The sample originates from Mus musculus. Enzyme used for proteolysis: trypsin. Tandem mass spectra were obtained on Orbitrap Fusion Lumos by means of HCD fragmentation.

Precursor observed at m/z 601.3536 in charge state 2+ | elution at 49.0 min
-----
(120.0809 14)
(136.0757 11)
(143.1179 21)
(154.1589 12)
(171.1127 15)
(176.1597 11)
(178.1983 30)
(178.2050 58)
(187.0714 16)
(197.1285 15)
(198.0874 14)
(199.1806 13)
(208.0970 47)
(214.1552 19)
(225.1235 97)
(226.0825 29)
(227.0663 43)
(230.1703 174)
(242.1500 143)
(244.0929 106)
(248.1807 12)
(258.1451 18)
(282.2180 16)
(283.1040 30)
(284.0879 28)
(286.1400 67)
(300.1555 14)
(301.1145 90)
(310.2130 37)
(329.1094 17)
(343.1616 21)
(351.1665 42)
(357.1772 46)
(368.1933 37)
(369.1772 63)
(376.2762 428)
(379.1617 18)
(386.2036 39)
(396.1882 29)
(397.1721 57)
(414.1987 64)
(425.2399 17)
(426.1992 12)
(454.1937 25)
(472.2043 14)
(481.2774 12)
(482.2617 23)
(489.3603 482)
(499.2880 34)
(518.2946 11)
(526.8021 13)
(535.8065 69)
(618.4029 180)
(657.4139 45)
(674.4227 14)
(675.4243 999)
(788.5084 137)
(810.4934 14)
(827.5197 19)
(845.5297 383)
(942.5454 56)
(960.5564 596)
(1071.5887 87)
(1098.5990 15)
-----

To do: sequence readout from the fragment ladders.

In neutral form, the 2+ precursor at m/z 601.3536 has a mass of 1200.693 Da.

y-ion series, C-terminus onward, starting at 19.018 (water plus a proton):
y1 376.2762: +357.2584 = K(+229.16)
y2 489.3603: +113.0841 = L/I
y3 618.4029: +129.0426 = E
y4 675.4243: +57.0214 = G
y5 788.5084: +113.0841 = L/I
y6 845.5297: +57.0213 = G
y7 960.5564: +115.0267 = D
Taking the last y ion from MH+ leaves 241.14 = maybe L/I + Q; order not shown

b series | from N-terminus | start H+ (1.007):
b2 242.1500: +241.1427 = maybe L/I + Q; order not shown
b3 357.1772: +115.0272 = D
b4 414.1987: +57.0215 = G

These steps get as far as [gap 241.1427]DGLGELK[TMT6plex], leaving the gaps open. L stands for leucine or isoleucine, which have the same mass.

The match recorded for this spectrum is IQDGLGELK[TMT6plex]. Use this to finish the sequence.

IQ weighs 241.143, for the gap of 241.1427.
Calculated mass 1200.692 Da; observed 1200.693 Da.

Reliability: 0.99
Annotated peaks: internal GL-CO at 143.1179; internal GL at 171.1127; internal GE at 187.0714; a2 at 214.1552; b2-NH3 at 225.1235; intact tag at 230.1703; b2 at 242.1500; internal QD at 244.0929; internal DGL at 286.1400; internal LGE at 300.1555; internal QDG at 301.1145; internal DGLG at 343.1616; b3 at 357.1772; y1 at 376.2762; a4 at 386.2036; b4-H2O at 396.1882; b4-NH3 at 397.1721; b4 at 414.1987; y2 at 489.3603; y8-H2O^2 at 535.8065; y3 at 618.4029; y4-H2O at 657.4139; y4 at 675.4243; y5 at 788.5084; y6-H2O at 827.5197; y6 at 845.5297; y7-H2O at 942.5454; y7 at 960.5564; y8-NH3 at 1071.5887